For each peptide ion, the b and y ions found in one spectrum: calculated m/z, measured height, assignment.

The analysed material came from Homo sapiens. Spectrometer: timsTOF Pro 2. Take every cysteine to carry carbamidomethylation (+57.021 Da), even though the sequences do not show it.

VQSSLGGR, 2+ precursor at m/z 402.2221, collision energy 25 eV
<peaks>
289.162  0.227 "y3"
402.198  0.185 "b4"
402.246  0.238 "y4"
489.278  0.255 "y5"
576.310  1.000 "y6"
704.369  0.196 "y7"
</peaks>

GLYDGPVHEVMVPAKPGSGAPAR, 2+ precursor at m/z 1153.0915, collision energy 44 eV
<peaks>
702.346  0.983 "b7"
712.374  1.000 "y8"
840.469  0.639 "y9"
1107.627  0.377 "y12"
1238.667  0.885 "y13"
</peaks>

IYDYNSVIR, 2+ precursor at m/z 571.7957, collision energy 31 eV
<peaks>
277.155  0.069 "b2"
288.203  0.079 "y2"
387.271  0.042 "y3"
392.182  0.152 "b3"
474.303  0.181 "y4"
555.245  0.110 "b4"
588.346  0.206 "y5"
751.410  0.277 "y6"
756.320  0.052 "b6"
866.437  1.000 "y7"
1029.500  0.560 "y8"
</peaks>

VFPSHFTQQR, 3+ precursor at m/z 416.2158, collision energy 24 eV
<peaks>
247.144  0.174 "b2"
303.178  0.162 "y2"
358.182  0.180 "b6(2+)"
408.706  0.299 "b7(2+)"
408.709  0.293 "y6(2+)"
431.229  0.113 "b4"
431.236  0.162 "y3"
452.225  0.252 "y7(2+)"
500.752  0.786 "y8(2+)"
532.284  0.745 "y4"
574.286  0.174 "y9(2+)"
679.352  1.000 "y5"
816.404  0.128 "b7"
816.411  0.154 "y6"
903.443  0.238 "y7"
1000.496  0.064 "y8"
</peaks>

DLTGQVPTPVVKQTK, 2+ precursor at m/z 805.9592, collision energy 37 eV
<peaks>
229.118  0.110 "b2"
330.166  0.180 "b3"
376.219  0.196 "y3"
387.187  0.291 "b4"
504.314  0.208 "y4"
515.246  0.174 "b5"
603.382  0.135 "y5"
614.314  0.272 "b6"
711.367  0.083 "b7"
799.504  0.113 "y7"
812.415  0.135 "b8"
900.551  0.174 "y8"
997.604  1.000 "y9"
1008.536  0.095 "b10"
1096.672  0.141 "y10"
1224.731  0.070 "y11"
1382.800  0.125 "y13"
</peaks>

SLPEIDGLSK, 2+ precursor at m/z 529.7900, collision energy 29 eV
<peaks>
201.123  0.258 "b2"
234.145  0.412 "y2"
298.176  0.233 "b3"
404.250  0.136 "y4"
427.219  0.183 "b4"
519.277  0.201 "y5"
632.361  1.000 "y6"
655.330  0.118 "b6"
712.351  0.194 "b7"
761.404  0.527 "y7"
858.457  0.839 "y8"
912.467  0.179 "b9"
</peaks>

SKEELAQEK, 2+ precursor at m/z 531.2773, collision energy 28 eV
<peaks>
216.134  0.551 "b2"
276.155  0.898 "y2"
345.177  0.924 "b3"
404.214  0.203 "y3"
474.219  0.271 "b4"
475.251  0.381 "y4"
587.304  0.449 "b5"
588.335  0.415 "y5"
717.378  0.602 "y6"
786.399  0.432 "b7"
846.420  1.000 "y7"
915.442  0.313 "b8"
</peaks>

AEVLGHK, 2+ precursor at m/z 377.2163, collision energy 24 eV
<peaks>
284.172  0.365 "y2"
300.155  0.240 "b3"
341.193  0.348 "y3"
454.277  0.541 "y4"
553.346  1.000 "y5"
682.388  0.365 "y6"
</peaks>

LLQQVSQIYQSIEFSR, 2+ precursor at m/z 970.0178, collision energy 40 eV
<peaks>
262.151  0.397 "y2"
355.234  0.360 "b3"
409.219  0.596 "y3"
483.293  0.390 "b4"
538.262  0.353 "y4"
582.361  1.000 "b5"
651.346  0.375 "y5"
669.393  0.309 "b6"
738.378  0.485 "y6"
797.452  0.500 "b7"
866.437  0.809 "y7"
910.536  0.801 "b8"
1029.500  0.904 "y8"
1073.599  0.382 "b9"
1142.584  0.368 "y9"
1201.658  0.309 "b10"
1270.643  0.235 "y10"
1288.690  0.243 "b11"
1357.675  0.081 "y11"
1456.743  0.198 "y12"
1530.816  0.287 "b13"
1584.802  0.243 "y13"
1677.885  0.346 "b14"
</peaks>

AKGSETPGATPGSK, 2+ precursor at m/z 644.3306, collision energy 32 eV
<peaks>
388.219  1.000 "y4"
473.235  0.190 "b5"
489.267  0.413 "y5"
560.304  0.492 "y6"
574.283  0.428 "b6"
617.325  0.746 "y7"
714.378  0.437 "y8"
815.426  0.182 "y9"
900.442  0.563 "b10"
1031.500  0.317 "y11"
1088.522  0.468 "y12"
</peaks>

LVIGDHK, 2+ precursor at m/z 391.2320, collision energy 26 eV
<peaks>
213.160  0.034 "b2"
284.172  0.142 "y2"
399.199  0.045 "y3"
456.220  0.348 "y4"
498.292  0.007 "b5"
569.304  1.000 "y5"
668.373  0.347 "y6"
</peaks>

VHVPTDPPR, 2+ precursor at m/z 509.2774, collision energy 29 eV
<peaks>
237.135  0.804 "b2"
272.172  0.180 "y2"
336.203  0.861 "b3"
369.224  0.768 "y3"
484.251  0.143 "y4"
585.299  0.196 "y5"
649.330  0.237 "b6"
682.352  1.000 "y6"
746.383  0.318 "b7"
781.420  0.302 "y7"
918.479  0.041 "y8"
</peaks>

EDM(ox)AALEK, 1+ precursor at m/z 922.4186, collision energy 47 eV
<peaks>
389.239  0.975 "y3"
460.277  0.790 "y4"
463.149  0.864 "b4"
534.186  0.148 "b5"
647.271  1.000 "b6"
678.349  0.494 "y6"
776.313  0.123 "b7"
</peaks>

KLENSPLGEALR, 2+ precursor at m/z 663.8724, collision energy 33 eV
<peaks>
242.186  0.741 "b2"
359.240  1.000 "y3"
371.229  0.198 "b3"
488.283  0.509 "y4"
545.304  0.785 "y5"
572.304  0.216 "b5"
658.388  0.405 "y6"
755.441  0.741 "y7"
782.441  0.216 "b7"
842.473  0.491 "y8"
956.516  0.276 "y9"
968.505  0.448 "b9"
1039.542  0.379 "b10"
1085.559  0.845 "y10"
1198.643  0.216 "y11"
</peaks>